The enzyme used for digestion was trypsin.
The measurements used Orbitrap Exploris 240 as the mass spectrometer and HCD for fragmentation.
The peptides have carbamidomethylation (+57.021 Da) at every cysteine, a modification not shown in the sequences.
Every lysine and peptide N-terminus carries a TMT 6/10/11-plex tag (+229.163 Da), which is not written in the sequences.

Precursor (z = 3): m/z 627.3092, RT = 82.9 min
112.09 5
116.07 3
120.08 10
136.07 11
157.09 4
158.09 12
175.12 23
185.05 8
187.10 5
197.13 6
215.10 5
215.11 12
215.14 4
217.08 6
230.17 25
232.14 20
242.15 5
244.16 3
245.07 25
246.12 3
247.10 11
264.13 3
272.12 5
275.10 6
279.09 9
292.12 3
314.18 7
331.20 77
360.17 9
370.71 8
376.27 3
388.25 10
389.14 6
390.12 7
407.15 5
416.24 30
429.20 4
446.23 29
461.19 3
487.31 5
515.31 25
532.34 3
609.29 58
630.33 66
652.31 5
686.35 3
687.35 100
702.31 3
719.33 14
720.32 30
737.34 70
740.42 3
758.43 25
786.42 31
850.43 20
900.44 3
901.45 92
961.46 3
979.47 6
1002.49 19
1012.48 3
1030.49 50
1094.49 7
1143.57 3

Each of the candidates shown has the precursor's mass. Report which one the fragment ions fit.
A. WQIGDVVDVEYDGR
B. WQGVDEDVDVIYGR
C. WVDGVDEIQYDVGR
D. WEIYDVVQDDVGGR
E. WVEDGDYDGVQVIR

Answer: C
Ion types: b and y; matched: 3 for A, 3 for B, 16 for C, 3 for D and 4 for E.

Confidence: secure, 99%
Peak annotations: 112.09 imm(R-NH3), 136.07 imm(Y), 157.09 internal GV, 158.09 y1-NH3, 175.12 y1, 187.10 internal VD-CO, 215.10 internal VD, 215.11 y2-NH3, 217.08 internal DE-CO, 230.17 cleaved tag, 232.14 y2, 242.15 internal IQ, 245.07 internal DE, 264.13 internal QY-CO, 272.12 internal VDG, 279.09 internal YD, 292.12 internal QY, 314.18 y3-NH3, 331.20 y3, 360.17 y6-H2O++, 388.25 a1, 407.15 internal QYD, 416.24 b1, 429.20 y4-NH3, 446.23 y4, 487.31 a2, 515.31 b2, 609.29 y5, 630.33 b3, 687.35 b4, 719.33 y6-H2O, 720.32 y6-NH3, 737.34 y6, 758.43 a5, 786.42 b5, 850.43 y7, 901.45 b6, 961.46 y8-H2O, 979.47 y8, 1002.49 a7, 1012.48 b7-H2O, 1030.49 b7, 1094.49 y9, 1143.57 b8